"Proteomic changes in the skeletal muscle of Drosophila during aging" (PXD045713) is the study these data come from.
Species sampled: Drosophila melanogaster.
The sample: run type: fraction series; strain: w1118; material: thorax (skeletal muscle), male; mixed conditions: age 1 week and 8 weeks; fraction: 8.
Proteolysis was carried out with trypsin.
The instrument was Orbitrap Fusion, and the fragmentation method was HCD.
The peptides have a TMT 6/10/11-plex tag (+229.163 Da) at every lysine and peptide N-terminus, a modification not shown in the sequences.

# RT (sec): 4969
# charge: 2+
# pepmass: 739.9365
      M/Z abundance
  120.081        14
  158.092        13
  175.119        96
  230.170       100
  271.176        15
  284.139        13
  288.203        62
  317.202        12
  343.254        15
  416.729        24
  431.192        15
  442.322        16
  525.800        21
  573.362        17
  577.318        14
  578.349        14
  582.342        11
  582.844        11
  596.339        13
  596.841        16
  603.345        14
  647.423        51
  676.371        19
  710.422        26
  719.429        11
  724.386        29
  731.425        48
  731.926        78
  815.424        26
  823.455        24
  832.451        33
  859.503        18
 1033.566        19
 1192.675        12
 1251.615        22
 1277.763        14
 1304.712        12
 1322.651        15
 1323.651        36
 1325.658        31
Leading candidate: SFRPDFVLIR, probability 99%
Mods: only the fixed ones | Share of listed intensity explained: 60% | Cleavages seen: 5 of 9 | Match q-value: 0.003 | Protein: Synapsin (Syn, Q24546) | Location: 197-206 | Protein's organism: Drosophila melanogaster | Precursor neutral mass: 1477.858 Da
Peak identities: 120.081: imm F, 158.092: y1-NH3+, 175.119: y1+, 230.170: whole tag, 271.176: y2-NH3+, 288.203: y2+, 317.202: b1+, 416.729: b5++, 596.339: b8++, 596.841: b8++ M+1, 603.345: b3-NH3+, 647.423: y5+, 731.425: parent-NH3++, 731.926: parent-NH3++ M+1, 815.424: b5-NH3+, 832.451: b5+, 859.503: y7+